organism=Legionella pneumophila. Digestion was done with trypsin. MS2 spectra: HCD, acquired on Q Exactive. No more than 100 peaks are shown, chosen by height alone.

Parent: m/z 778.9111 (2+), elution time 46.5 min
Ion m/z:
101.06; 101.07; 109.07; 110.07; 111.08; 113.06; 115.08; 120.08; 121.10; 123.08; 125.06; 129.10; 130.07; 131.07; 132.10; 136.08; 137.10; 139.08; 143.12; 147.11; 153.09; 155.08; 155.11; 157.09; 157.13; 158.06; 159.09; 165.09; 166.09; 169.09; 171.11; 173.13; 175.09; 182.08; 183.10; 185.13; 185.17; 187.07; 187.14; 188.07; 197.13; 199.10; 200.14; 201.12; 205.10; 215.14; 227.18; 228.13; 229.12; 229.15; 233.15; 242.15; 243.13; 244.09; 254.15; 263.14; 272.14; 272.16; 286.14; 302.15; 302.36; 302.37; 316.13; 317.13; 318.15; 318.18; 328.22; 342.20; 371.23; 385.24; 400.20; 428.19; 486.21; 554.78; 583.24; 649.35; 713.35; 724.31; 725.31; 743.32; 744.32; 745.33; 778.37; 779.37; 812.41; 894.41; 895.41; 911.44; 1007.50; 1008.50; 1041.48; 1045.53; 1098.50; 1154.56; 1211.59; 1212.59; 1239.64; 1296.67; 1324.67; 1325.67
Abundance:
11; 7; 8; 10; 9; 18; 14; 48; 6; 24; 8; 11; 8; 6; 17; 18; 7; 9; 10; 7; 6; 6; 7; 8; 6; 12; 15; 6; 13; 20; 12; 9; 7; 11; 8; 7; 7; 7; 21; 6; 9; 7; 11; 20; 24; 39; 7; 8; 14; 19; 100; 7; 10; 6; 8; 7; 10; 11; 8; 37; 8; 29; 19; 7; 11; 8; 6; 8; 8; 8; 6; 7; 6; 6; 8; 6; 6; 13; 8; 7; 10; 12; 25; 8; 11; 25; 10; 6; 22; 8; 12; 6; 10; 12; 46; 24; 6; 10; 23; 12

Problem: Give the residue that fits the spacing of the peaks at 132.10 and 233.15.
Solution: The peaks are 101.05 apart, matching threonine (T) with residue mass 101.05.

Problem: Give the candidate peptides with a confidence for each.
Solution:
* FGLPPHYNDLGLTL 99%

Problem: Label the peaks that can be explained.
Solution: 233.15 y2, 120.08 F immonium, 1211.59 b11, 215.14 y2-H2O, 1212.59 b11 isotope, 205.10 b2, 1324.67 b12, 136.08 Y immonium, 132.10 y1, 724.31 internal PPHYND, 1325.67 b12 isotope, 1154.56 b10, 1041.48 b9, 272.16 internal GLT, 812.41 b7, 110.07 H immonium, 1296.67 a12, 286.14 internal DLG, 725.31 internal PPHYND isotope, 318.18 b3, 254.15 internal GLT-H2O, 385.24 y4-H2O, 649.35 b6, 328.22 y3-H2O, 1239.64 y11, 1045.53 y9

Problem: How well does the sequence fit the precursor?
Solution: The theoretical value, m/z 778.9090, yields a relative error of +2.7 ppm.

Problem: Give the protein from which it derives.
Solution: VacJ family lipoprotein (C3928_09275, A0A2S6EYI8), residues 118 to 131; number of other genes with the same peptide: 3.

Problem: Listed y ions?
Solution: y1, y2, y9 and y11.